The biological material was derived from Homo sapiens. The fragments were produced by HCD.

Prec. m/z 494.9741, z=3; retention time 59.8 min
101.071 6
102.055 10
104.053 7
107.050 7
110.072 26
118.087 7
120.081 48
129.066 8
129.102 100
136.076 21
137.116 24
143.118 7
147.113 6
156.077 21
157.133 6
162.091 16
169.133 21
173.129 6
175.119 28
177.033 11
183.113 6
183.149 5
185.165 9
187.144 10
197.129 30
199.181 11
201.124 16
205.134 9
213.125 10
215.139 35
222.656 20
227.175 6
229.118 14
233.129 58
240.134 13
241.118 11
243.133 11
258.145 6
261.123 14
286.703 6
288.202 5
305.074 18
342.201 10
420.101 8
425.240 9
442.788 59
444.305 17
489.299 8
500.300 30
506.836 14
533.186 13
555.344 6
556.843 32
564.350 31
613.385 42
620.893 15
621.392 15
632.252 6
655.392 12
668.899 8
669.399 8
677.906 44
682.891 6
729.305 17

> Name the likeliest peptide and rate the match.
1) KEIIDLVLDRIR (0.99)

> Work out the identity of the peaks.
* 175.119 = y1 +R
* 288.202 = y2 +I
* 444.305 = y3 +R
* 222.656 = y3^2+
* 442.788 = y7^2+
* 500.300 = y8^2+ +D
* 556.843 = y9^2+ +I
* 613.385 = y10^2+ +I
* 677.906 = y11^2+ +E
* 258.145 = b2 +KE
* 655.392 = y5-NH3
* 668.899 = y11-H2O^2+
* 669.399 = y11-NH3^2+
* 240.134 = b2-H2O
* 241.118 = b2-NH3
* 489.299 = parent-NH3^3+
* 342.201 = internal IID
* 102.055 = immonium E

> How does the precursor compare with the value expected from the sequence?
The m/z should be 494.9716 in theory, so the error is +5.1 ppm.